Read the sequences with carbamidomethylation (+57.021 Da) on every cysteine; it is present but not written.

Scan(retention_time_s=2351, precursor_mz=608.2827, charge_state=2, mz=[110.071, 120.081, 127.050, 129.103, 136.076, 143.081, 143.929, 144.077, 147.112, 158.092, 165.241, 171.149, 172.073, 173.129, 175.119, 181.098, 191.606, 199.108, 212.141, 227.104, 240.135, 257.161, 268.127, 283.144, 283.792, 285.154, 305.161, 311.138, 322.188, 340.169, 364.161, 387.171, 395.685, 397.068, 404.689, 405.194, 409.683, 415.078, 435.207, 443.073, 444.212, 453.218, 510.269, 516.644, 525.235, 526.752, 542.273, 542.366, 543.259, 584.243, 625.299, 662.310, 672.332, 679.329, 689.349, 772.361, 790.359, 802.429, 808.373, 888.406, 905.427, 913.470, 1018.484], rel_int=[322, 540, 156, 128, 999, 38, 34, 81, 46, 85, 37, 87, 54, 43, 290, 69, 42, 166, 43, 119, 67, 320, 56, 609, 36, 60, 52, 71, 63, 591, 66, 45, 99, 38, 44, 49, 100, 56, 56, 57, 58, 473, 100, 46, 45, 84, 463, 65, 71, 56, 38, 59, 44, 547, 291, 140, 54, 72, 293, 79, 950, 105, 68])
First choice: YFPEHGYFR
Estimated confidence: 0.99
Chemical formula: C60H74N14O14
Precursor error: -0.0 ppm
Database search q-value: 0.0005
Protein: Multimerin-2 (MMRN2, Q9H8L6)
Observed mass: 1214.551 Da
Termini: one end was not made by the enzyme
Order not fixed by the main ion series: G6-Y7
Annotated peaks:
y1 +R	175.119
y2 +F	322.188
y4 +GY	542.273
y5 +H	679.329
y5²⁺	340.169
y6 +E	808.373
y6²⁺	404.689
y7 +P	905.427
y7²⁺	453.218
y8²⁺ +F	526.752
b2 +YF	311.138
y1-NH3	158.092
y2-NH3	305.161
y5-NH3	662.310
y6-H2O	790.359
y6-H2O²⁺	395.685
y7-NH3	888.406
y7-H2O²⁺	444.212
a2	283.144
int PE-CO	199.108
int PE	227.104
int PEH	364.161
int PEHGY	584.243
immonium H	110.071
immonium F	120.081
immonium Y	136.076

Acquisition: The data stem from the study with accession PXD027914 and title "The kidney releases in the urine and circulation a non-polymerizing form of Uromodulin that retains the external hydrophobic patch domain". The analysed material came from Homo sapiens. Sample details: material: urine; method: Orbitrap Exploris 480, FAIMS 3 compensation voltages, 180 min gradient. The proteins had been digested by trypsin. Ion dissociation was performed by HCD.